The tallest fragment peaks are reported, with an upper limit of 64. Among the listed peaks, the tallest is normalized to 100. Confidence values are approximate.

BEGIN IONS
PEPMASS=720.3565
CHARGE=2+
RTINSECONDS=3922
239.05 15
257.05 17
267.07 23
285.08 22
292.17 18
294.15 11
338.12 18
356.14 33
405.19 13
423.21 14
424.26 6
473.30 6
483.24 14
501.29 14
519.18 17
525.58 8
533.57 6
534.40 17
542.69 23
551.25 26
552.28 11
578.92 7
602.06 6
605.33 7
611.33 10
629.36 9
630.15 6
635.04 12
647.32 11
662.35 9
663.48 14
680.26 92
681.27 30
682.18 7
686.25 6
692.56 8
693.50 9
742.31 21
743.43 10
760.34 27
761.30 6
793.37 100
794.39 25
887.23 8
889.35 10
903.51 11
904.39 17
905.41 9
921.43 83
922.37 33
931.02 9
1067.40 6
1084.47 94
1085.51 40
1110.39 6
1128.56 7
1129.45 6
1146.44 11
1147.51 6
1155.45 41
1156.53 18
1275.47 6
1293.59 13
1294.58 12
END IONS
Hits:
  [Acetyl]-ELAYQIEQEFK (favoured, 70%)
  other (outside chance, 30%)
Assignments: 257.05 (a2); 267.07 (b2-H2O); 285.08 (b2); 294.15 (y2); 338.12 (b3-H2O); 356.14 (b3); 405.19 (y3-H2O); 423.21 (y3); 501.29 (b4-H2O); 519.18 (b4); 542.69 (y8++); 551.25 (y4); 552.28 (y4 M+1); 635.04 (y10++); 647.32 (b5); 680.26 (y5); 681.27 (y5 M+1); 742.31 (b6-H2O); 743.43 (b6-H2O M+1); 760.34 (b6); 761.30 (b6 M+1); 793.37 (y6); 794.39 (y6 M+1); 889.35 (b7); 904.39 (y7-NH3); 905.41 (y7-NH3 M+1); 921.43 (y7); 922.37 (y7 M+1); 1067.40 (y8-NH3); 1084.47 (y8); 1085.51 (y8 M+1); 1128.56 (b9-H2O); 1146.44 (b9); 1147.51 (b9 M+1); 1155.45 (y9); 1156.53 (y9 M+1); 1275.47 (b10-H2O); 1293.59 (b10); 1294.58 (b10 M+1)

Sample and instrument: The sample originates from Trypanosoma cruzi Dm28c. The study looks for protein interactors of the mRNA export factors TcSub2 and TceIF4AIII in Trypanosoma cruzi, to find new parts of the trypanosome mRNA maturation and export machinery. Each bait purification is paired with a wild-type control purification. Experimental condition: strain: Dm28c; treatment: pull-down bait TcSub2. Cleavage enzyme: trypsin. Spectra were acquired on LTQ Orbitrap XL ETD. Fragment m/z values are accurate only to about 0.5.